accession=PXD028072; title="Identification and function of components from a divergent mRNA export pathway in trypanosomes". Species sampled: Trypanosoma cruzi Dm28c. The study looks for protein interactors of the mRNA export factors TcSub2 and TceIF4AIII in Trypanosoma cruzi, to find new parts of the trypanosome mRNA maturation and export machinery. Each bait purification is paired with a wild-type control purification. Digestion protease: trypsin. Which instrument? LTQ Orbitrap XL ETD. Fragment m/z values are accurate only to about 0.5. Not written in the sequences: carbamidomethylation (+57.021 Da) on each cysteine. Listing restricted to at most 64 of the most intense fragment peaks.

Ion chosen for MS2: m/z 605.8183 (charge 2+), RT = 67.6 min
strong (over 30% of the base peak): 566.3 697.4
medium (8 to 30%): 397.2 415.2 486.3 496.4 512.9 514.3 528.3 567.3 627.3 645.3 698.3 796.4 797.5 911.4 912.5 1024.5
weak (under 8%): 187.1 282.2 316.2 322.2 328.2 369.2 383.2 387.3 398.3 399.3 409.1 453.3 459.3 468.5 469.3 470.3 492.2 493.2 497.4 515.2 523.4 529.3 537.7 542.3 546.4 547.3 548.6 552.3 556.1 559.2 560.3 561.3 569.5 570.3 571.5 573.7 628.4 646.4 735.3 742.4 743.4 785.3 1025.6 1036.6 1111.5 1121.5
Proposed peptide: VSLDVMPFFR [99%]
Modifications: none
Formula: C57H87N13O14S
Protein match: Oxidoreductase (TCDM_04274, V5B1P3)
Residues: 253-262
Species: Trypanosoma cruzi
Neutral mass: 1209.622 Da
Fragment annotation:
  566.3 y4
  697.4 y5
  796.4 y6
  911.4 y7
  698.3 y5 M+1
  567.3 y4 M+1
  415.2 b4
  514.3 b5
  645.3 b6
  512.9 y8^2+
  1024.5 y8
  912.5 y7 M+1
  397.2 b4-H2O
  627.3 b6-H2O
  496.4 b5-H2O
  797.5 y6 M+1
  486.3 a5
  1025.6 y8 M+1
  282.2 b3-H2O
  469.3 y3
  628.4 b6-H2O M+1
  646.4 b6 M+1
  515.2 b5 M+1
  387.3 a4
  187.1 b2
  742.4 b7
  497.4 b5-H2O M+1
  1111.5 y9
  398.3 b4-H2O M+1
  322.2 y2
  1036.6 b9
  470.3 y3 M+1